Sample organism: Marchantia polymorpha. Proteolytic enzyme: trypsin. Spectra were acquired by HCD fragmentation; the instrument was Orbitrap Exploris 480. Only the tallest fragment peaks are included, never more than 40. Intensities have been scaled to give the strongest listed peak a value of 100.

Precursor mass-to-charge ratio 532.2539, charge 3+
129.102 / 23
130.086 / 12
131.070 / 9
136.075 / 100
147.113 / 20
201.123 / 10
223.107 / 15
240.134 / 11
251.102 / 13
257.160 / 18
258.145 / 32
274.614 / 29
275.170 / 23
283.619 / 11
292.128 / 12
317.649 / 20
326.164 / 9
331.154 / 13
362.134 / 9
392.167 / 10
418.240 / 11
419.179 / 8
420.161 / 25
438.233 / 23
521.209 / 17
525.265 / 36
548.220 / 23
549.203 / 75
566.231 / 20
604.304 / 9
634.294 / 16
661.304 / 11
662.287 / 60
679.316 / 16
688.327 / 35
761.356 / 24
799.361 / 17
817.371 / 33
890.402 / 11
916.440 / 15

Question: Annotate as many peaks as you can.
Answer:
136.075  immonium Y
549.203  b5-NH3
662.287  b6-NH3
525.265  y4
688.327  y5
817.371  y6
258.145  y2-NH3
274.614  b5-H2O++
420.161  b4-NH3
761.356  b7-NH3
548.220  b5-H2O
129.102  y1-H2O
275.170  y2
438.233  y3
566.231  b5
147.113  y1
257.160  y2-H2O
799.361  y6-H2O
679.316  b6
223.107  internal-YS-CO
916.440  y7
251.102  internal-YS
331.154  b6-H2O++
292.128  internal-YQ
130.086  y1-NH3
890.402  b8-NH3
283.619  b5++
661.304  b6-H2O
419.179  b4-H2O

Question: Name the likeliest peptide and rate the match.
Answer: QGNHEIVEYSYQK (99%)

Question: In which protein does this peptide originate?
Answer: Coatomer subunit alpha (AXG93_3671s1210, A0A176WJ72), residues 687 to 699; number of other genes with the same peptide: 1.